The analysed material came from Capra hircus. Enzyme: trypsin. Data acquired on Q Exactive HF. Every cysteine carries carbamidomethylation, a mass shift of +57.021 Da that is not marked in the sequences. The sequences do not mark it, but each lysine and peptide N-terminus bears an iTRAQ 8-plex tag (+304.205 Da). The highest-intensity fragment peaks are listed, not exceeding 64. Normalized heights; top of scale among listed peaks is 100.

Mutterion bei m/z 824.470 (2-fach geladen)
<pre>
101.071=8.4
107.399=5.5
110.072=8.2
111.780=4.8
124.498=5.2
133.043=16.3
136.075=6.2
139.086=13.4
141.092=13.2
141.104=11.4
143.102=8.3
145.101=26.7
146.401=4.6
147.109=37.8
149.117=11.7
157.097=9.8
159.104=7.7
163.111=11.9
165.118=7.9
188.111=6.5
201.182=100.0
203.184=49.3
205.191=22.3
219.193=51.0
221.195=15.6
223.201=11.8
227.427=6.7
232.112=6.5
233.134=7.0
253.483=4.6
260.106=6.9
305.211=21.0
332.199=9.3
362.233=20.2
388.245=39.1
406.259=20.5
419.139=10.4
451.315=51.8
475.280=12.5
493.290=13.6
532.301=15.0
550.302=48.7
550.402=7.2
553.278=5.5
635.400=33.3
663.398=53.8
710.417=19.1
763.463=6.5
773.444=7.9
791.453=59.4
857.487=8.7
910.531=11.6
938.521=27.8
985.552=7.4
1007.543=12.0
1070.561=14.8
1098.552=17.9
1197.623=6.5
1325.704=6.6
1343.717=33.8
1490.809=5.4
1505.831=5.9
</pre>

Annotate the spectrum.
451.32	y1
710.42	y3
857.49	y4
985.55	y5
406.26	b1
493.29	b2
663.40	b4
791.45	b5
938.52	b6
1098.55	b7
1197.62	b8
475.28	b2-H2O
532.30	b3-H2O
773.44	b5-H2O
635.40	a4
763.46	a5
910.53	a6
1070.56	a7
101.07	imm. Q
133.04	imm. C(cam)
305.21	cleaved tag

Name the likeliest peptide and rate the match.
TSGIQFCVK (prob. 0.99)

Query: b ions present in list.
b1, b2, b4, b5, b6, b7 and b8.

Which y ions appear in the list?
y1, y3, y4 and y5.

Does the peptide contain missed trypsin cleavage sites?
No missed sites.

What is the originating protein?
Complement C5 (A0A8C2PES8), residues 850 to 858; number of other genes with the same peptide: 1.